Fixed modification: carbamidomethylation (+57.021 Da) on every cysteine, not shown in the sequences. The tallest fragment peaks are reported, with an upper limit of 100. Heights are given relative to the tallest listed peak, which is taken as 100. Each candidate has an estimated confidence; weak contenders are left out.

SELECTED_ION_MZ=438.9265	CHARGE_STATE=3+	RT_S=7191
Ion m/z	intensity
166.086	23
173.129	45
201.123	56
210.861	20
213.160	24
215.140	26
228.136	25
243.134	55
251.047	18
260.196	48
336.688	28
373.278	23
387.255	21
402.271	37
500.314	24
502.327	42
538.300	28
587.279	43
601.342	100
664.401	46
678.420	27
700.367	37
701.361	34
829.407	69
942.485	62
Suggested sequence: LSDRDIIEILK
Reliability: 99%
Other possibilities: none
PTMs: none | Chemical formula: C58H103N15O19 | Intensity explained: 58% | Bond coverage: 8 of 10 | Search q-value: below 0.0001 | Protein match: Flagellar motor switch protein FliG (fliG, O66891) | Measured neutral mass: 1313.758 Da
Peak identities: 173.129 a2+; 201.123 b2+; 215.140 IE-CO internal; 243.134 IE internal; 260.196 y2+; 373.278 y3+; 500.314 y8++; 502.327 y4+; 587.279 b5+; 601.342 y10++; 700.367 b6+; 942.485 b8+

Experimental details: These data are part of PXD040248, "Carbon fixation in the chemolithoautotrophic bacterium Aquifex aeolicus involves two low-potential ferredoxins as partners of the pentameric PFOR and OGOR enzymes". Species sampled: Aquifex aeolicus. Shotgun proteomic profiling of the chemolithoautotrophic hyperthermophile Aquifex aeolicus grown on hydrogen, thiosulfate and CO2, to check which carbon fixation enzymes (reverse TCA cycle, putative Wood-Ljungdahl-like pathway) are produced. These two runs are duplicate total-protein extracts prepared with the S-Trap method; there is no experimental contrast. Conditions of this sample: strain: VF5; material: cells; medium: SME mineral medium with thiosulfate under H2/CO2; time: late exponential phase; extract: total protein extract (5% SDS), S-Trap digestion. Protein cleavage by trypsin. The instrument was Q Exactive, and the fragmentation method was HCD.